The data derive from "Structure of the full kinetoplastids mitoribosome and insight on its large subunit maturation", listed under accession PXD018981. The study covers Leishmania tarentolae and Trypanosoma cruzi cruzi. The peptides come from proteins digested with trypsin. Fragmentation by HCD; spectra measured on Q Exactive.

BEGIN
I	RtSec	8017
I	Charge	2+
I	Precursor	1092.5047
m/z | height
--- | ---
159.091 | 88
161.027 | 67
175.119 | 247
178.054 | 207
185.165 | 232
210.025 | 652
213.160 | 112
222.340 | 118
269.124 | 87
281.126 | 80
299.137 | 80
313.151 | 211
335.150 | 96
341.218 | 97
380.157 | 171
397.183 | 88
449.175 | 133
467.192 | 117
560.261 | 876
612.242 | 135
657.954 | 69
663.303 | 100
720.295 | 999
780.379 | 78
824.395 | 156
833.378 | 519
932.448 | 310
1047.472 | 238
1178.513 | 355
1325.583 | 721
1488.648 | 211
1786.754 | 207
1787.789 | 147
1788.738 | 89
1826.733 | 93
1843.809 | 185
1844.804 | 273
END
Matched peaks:
| m/z | ion |
|---|---|
| 175.119 | y1 +R |
| 335.150 | y2 +C[+57.0215] |
| 560.261 | y4 +PQ |
| 720.295 | y5 +C[+57.0215] |
| 833.378 | y6 +I |
| 932.448 | y7 +V |
| 1047.472 | y8 +D |
| 1178.513 | y9 +M |
| 1325.583 | y10 +F |
| 1488.648 | y11 +Y |
| 1843.809 | y15 |
| 213.160 | b2 +LV |
| 341.218 | b3 +Q |
| 185.165 | a2 |
| 269.124 | int(GPN) |
| 281.126 | int(PNS-H2O) |
| 299.137 | int(PNS) |
| 397.183 | int(QGPN) |
| 1844.804 | y15 13C |
Likeliest peptide: LVQGPNSYFMDVIC[+57.0215]PQC[+57.0215]R
Certainty: 0.99
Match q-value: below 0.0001; Species: Leishmania tarentolae; Neutral mass: 2182.995 Da; Residues the ladder does not order: L1-V2, G4-S7, P15-Q16